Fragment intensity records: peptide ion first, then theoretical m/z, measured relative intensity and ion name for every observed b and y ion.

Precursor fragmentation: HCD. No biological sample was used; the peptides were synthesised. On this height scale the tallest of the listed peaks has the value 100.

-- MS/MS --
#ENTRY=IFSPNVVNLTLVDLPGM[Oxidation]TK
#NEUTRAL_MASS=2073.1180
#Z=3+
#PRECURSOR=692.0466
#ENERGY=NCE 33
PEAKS
pico 147.113 intens. 4 y1
pico 248.160 intens. 4 y2
pico 261.160 intens. 25 b2
pico 275.139 intens. 4 y5^2
pico 331.681 intens. 2 y6^2
pico 348.192 intens. 11 b3
pico 395.196 intens. 6 y3
pico 452.217 intens. 7 y4
pico 549.270 intens. 100 y5
pico 559.287 intens. 4 b5
pico 658.356 intens. 22 b6
pico 659.358 intens. 7 y12^2
pico 662.354 intens. 29 y6
pico 757.424 intens. 12 b7
pico 758.426 intens. 5 y14^2
pico 777.381 intens. 38 y7
pico 871.467 intens. 14 b8
pico 876.450 intens. 34 y8
pico 984.551 intens. 5 b9
pico 989.534 intens. 14 y9
pico 1085.599 intens. 3 b10
pico 1090.581 intens. 10 y10
pico 1317.708 intens. 3 y12

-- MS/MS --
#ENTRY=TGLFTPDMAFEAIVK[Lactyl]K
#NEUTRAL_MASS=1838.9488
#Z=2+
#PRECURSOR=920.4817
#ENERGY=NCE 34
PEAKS
pico 147.113 intens. 25 y1
pico 159.076 intens. 36 b2
pico 272.160 intens. 100 b3
pico 347.229 intens. 66 y2
pico 419.229 intens. 11 b4
pico 446.297 intens. 39 y3
pico 520.277 intens. 6 b5
pico 559.381 intens. 21 y4
pico 630.419 intens. 25 y5
pico 660.847 intens. 7 y11^2
pico 759.461 intens. 18 y6
pico 847.429 intens. 7 b15^2
pico 906.529 intens. 25 y7
pico 934.434 intens. 5 b9
pico 977.567 intens. 19 y8
pico 1108.607 intens. 17 y9
pico 1223.634 intens. 12 y10
pico 1320.687 intens. 86 y11
pico 1421.734 intens. 22 y12

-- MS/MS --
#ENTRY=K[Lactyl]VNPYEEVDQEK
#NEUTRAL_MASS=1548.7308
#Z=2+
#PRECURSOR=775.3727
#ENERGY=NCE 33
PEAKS
pico 147.113 intens. 14 y1
pico 276.155 intens. 7 y2
pico 300.192 intens. 38 b2
pico 404.214 intens. 14 y3
pico 414.235 intens. 39 b3
pico 519.241 intens. 28 y4
pico 520.233 intens. 8 y8^2
pico 568.759 intens. 15 y9^2
pico 618.309 intens. 15 y5
pico 625.780 intens. 2 y10^2
pico 747.352 intens. 25 y6
pico 876.395 intens. 24 y7
pico 1039.458 intens. 18 y8
pico 1136.511 intens. 100 y9
pico 1250.554 intens. 58 y10
pico 1349.622 intens. 9 y11

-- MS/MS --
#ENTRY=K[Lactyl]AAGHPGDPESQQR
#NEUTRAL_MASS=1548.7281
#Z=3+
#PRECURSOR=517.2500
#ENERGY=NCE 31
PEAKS
pico 175.119 intens. 9 y1
pico 303.178 intens. 4 y2
pico 372.685 intens. 1 y6^2
pico 403.693 intens. 4 b8^2
pico 430.199 intens. 1 y7^2
pico 507.236 intens. 4 y9^2
pico 516.741 intens. 19 b10^2
pico 518.268 intens. 100 y4
pico 537.278 intens. 1 b5
pico 575.765 intens. 1 y10^2
pico 604.276 intens. 1 y11^2
pico 639.795 intens. 1 y12^2
pico 647.311 intens. 1 y5
pico 675.313 intens. 2 y13^2
pico 688.315 intens. 1 b13^2
pico 744.363 intens. 6 y6
pico 859.390 intens. 1 y7
pico 1013.465 intens. 1 y9

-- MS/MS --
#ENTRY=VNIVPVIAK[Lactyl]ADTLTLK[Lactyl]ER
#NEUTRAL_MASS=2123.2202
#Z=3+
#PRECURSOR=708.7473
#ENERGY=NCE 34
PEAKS
pico 175.119 intens. 21 y1
pico 214.119 intens. 100 b2
pico 304.162 intens. 11 y2
pico 327.203 intens. 82 b3
pico 426.271 intens. 15 b4
pico 504.278 intens. 26 y3
pico 523.324 intens. 4 b5
pico 617.362 intens. 25 y4
pico 622.392 intens. 4 b6
pico 718.409 intens. 57 y5
pico 735.476 intens. 3 b7
pico 806.513 intens. 4 b8
pico 831.493 intens. 26 y6
pico 849.985 intens. 3 y14^2
pico 932.541 intens. 27 y7
pico 1047.568 intens. 45 y8
pico 1118.605 intens. 62 y9
pico 1318.721 intens. 22 y10
pico 1389.758 intens. 22 y11
pico 1502.842 intens. 12 y12

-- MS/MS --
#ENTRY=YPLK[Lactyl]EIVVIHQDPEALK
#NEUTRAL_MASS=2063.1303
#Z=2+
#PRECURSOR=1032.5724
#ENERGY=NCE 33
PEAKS
pico 147.113 intens. 18 y1
pico 260.197 intens. 10 y2
pico 261.123 intens. 41 b2
pico 331.234 intens. 9 y3
pico 374.207 intens. 13 b3
pico 557.329 intens. 100 y5
pico 574.324 intens. 29 b4
pico 672.356 intens. 11 y6
pico 703.366 intens. 34 b5
pico 754.411 intens. 7 b12^2
pico 800.415 intens. 12 y7
pico 816.450 intens. 22 b6
pico 845.972 intens. 7 y14^2
pico 915.519 intens. 19 b7
pico 937.474 intens. 47 y8
pico 951.041 intens. 10 y16^2
pico 959.520 intens. 6 b16^2
pico 1014.587 intens. 17 b8
pico 1050.558 intens. 23 y9
pico 1149.626 intens. 32 y10
pico 1248.695 intens. 38 y11
pico 1264.730 intens. 8 b10
pico 1361.779 intens. 15 y12
pico 1392.789 intens. 7 b11
pico 1490.821 intens. 34 y13
pico 1507.816 intens. 16 b12
pico 1690.937 intens. 7 y14

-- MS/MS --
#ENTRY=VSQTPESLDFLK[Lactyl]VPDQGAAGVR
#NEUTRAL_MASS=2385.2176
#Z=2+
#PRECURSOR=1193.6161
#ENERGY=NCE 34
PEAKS
pico 175.119 intens. 11 y1
pico 315.166 intens. 3 b3
pico 402.246 intens. 3 y4
pico 416.214 intens. 4 b4
pico 530.305 intens. 3 y6
pico 658.363 intens. 29 y7
pico 870.443 intens. 100 y9
pico 969.511 intens. 35 y10
pico 1169.627 intens. 31 y11
pico 1217.605 intens. 3 b11
pico 1282.711 intens. 18 y12
pico 1429.780 intens. 17 y13
pico 1544.807 intens. 17 y14
pico 1744.923 intens. 4 y16
pico 1971.018 intens. 9 y18

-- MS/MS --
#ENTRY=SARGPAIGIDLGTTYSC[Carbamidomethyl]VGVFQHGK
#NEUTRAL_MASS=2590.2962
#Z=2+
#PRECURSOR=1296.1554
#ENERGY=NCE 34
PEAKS
pico 147.113 intens. 8 y1
pico 204.134 intens. 21 y2
pico 341.193 intens. 83 y3
pico 469.252 intens. 30 y4
pico 616.320 intens. 87 y5
pico 715.389 intens. 17 y6
pico 772.410 intens. 100 y7
pico 871.478 intens. 34 y8
pico 1031.509 intens. 33 y9
pico 1118.541 intens. 61 y10
pico 1281.604 intens. 38 y11
pico 1382.652 intens. 37 y12
pico 1483.700 intens. 25 y13
pico 1540.721 intens. 71 y14
pico 1653.805 intens. 42 y15
pico 1768.832 intens. 40 y16
pico 1881.916 intens. 6 y17
pico 1938.938 intens. 51 y18

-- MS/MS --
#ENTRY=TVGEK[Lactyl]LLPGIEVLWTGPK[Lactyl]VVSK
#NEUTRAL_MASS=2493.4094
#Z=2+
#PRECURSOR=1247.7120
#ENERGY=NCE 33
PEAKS
pico 147.113 intens. 10 y1
pico 201.123 intens. 16 b2
pico 234.145 intens. 10 y2
pico 258.145 intens. 10 b3
pico 333.213 intens. 11 y3
pico 387.187 intens. 100 b4
pico 587.304 intens. 13 b5
pico 700.388 intens. 31 b6
pico 729.451 intens. 23 y6
pico 786.472 intens. 72 y7
pico 887.520 intens. 54 y8
pico 1073.599 intens. 59 y9
pico 1186.683 intens. 16 y10
pico 1681.952 intens. 97 y15

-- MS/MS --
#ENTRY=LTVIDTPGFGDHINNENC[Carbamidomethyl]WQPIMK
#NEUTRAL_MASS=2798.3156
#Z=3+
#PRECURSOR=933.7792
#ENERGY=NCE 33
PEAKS
pico 147.113 intens. 12 y1
pico 215.139 intens. 30 b2
pico 278.153 intens. 45 y2
pico 314.207 intens. 11 b3
pico 391.237 intens. 6 y3
pico 427.292 intens. 3 b4
pico 488.290 intens. 100 y4
pico 542.318 intens. 2 b5
pico 616.349 intens. 4 y5
pico 643.366 intens. 1 b6
pico 802.428 intens. 4 y6
pico 842.390 intens. 3 y13^2
pico 928.414 intens. 1 y15^2
pico 962.459 intens. 3 y7
pico 1001.949 intens. 1 y16^2
pico 1030.459 intens. 2 y17^2
pico 1076.502 intens. 5 y8
pico 1078.986 intens. 19 y18^2
pico 1129.510 intens. 4 y19^2
pico 1187.023 intens. 4 y20^2
pico 1205.544 intens. 3 y9
pico 1243.565 intens. 2 y21^2
pico 1319.587 intens. 5 y10
pico 1433.630 intens. 13 y11
pico 1546.714 intens. 4 y12
pico 1683.773 intens. 3 y13